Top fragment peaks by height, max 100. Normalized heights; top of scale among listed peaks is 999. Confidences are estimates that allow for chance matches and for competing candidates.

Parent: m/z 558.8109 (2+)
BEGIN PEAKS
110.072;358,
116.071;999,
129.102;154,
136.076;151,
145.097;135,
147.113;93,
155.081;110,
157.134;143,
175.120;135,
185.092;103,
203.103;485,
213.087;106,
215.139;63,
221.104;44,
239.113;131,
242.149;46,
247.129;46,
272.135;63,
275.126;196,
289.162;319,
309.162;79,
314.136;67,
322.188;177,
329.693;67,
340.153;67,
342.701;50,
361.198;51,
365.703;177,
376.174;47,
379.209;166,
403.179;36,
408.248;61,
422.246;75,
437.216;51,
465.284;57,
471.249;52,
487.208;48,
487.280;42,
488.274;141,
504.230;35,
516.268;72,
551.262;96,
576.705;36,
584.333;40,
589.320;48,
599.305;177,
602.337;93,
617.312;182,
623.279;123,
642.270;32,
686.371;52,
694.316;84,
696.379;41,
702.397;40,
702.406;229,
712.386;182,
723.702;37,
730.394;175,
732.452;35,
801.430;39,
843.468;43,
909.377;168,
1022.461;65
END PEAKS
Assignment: IQHHTLLASP, almost certain
Mods: none
Theoretical neutral mass: 1115.6087 Da
Share of listed intensity explained: 58%
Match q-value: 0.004
Protein: Alpha-2-macroglobulin (A2M, Q7SIH1)
Cleavage: one end was not made by the enzyme
Order not fixed by the main ion series: I1-Q2
Peak assignments:
116.07: y1 +P
203.10: y2 +S
242.15: b2 +IQ
379.21: b3 +H
516.27: b4 +H
617.31: b5 +T
309.16: b5 2+
730.39: b6 +L
365.70: b6 2+
422.25: b7 2+ +L
185.09: y2-H2O
361.20: b3-H2O
599.31: b5-H2O
712.39: b6-H2O
488.27: a4
589.32: a5
702.41: a6
215.14: internal-TL
221.10: internal-HT-H2O
239.11: internal-HT
247.13: internal-HH-CO
275.13: internal-HH
376.17: internal-HHT
465.28: internal-HTLL
504.23: internal-QHHT
110.07: Imm-H

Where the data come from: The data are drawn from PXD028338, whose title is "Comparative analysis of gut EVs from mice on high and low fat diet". This sample is of Mus musculus origin. Recorded for this sample: material: small intestine-derived extracellular vesicles; treatment: high-fat diet; extract: ultracentrifugation and sucrose cushion EV pellet. The peptides result from digestion with trypsin. The data come from Q Exactive HF.